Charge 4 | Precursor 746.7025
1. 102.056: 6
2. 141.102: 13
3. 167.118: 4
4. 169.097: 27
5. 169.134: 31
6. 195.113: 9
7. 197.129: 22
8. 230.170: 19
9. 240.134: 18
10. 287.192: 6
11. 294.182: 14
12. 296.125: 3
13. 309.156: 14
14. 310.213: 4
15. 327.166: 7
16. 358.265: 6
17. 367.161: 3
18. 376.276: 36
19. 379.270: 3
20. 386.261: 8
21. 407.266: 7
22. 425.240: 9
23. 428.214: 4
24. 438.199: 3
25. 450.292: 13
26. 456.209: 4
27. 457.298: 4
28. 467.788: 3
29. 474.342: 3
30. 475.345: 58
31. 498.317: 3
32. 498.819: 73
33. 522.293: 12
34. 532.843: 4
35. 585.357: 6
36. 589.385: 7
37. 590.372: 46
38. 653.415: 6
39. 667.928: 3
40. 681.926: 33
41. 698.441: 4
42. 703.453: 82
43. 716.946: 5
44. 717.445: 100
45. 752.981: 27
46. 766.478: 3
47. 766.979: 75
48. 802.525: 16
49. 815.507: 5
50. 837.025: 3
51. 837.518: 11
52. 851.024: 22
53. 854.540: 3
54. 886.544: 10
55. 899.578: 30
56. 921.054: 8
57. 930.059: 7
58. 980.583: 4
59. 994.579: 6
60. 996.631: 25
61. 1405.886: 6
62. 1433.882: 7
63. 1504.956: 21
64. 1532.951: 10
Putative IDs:
#1 (tmt)-GVAGALRPLLQGAVPAASEPPVLDVK(tmt) 0.99
Modified residues: a TMT 6/10/11-plex tag on the N-terminus and a TMT 6/10/11-plex tag on K26; Elemental formula: C130[13C]8H233N33[15N]2O37; Precursor error: +5.8 ppm; Matched intensity: 92%; Cleavages seen: 23 of 25; Protein match: Cytochrome b-c1 complex subunit Rieske, mitochondrial (Uqcrfs1, Q9CR68); Location: 21-46; Observed mass: 2982.781 Da; Order not fixed by the main ion series: G4-A5, P8-L9
Peaks accounted for: immonium E at 102.056; internal-PA-CO at 141.102; internal-PP-CO at 167.118; internal-PA at 169.097; internal-VP-CO at 169.134; internal-PP at 195.113; internal-VP at 197.129; tag ion at 230.170; internal-PAA at 240.134; b1 at 287.192; internal-PPV at 294.182; internal-PVL at 310.213; internal-PAAS at 327.166; a2 at 358.265; y1 at 376.276; b2 at 386.261; internal-PPVL at 407.266; internal-PVLD at 425.240; y6(2+) at 450.292; internal-PAASE at 456.209; b3 at 457.298; b8-NH3(2+) at 467.788; y2 at 475.345; y7(2+) at 498.819; internal-PPVLD at 522.293; b9(2+) at 532.843; b5 at 585.357; b10(2+) at 589.385; y3 at 590.372; b11(2+) at 653.415; b12(2+) at 681.926; b6 at 698.441; y4 at 703.453; b13(2+) at 717.445; b14(2+) at 766.979; y5 at 802.525; b15(2+) at 815.507; b7-NH3 at 837.518; b16(2+) at 851.024; b7 at 854.540; b17(2+) at 886.544; y6 at 899.578; b18-H2O(2+) at 921.054; b18(2+) at 930.059; b19(2+) at 994.579; y7 at 996.631; a13 at 1405.886; b13 at 1433.882; a14 at 1504.956; b14 at 1532.951

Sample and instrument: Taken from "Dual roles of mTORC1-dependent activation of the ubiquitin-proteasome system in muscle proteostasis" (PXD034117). The sample originates from Mus musculus. Sample conditions: material: skeletal muscle. Proteolytic enzyme: trypsin. Data acquired on Q Exactive HF.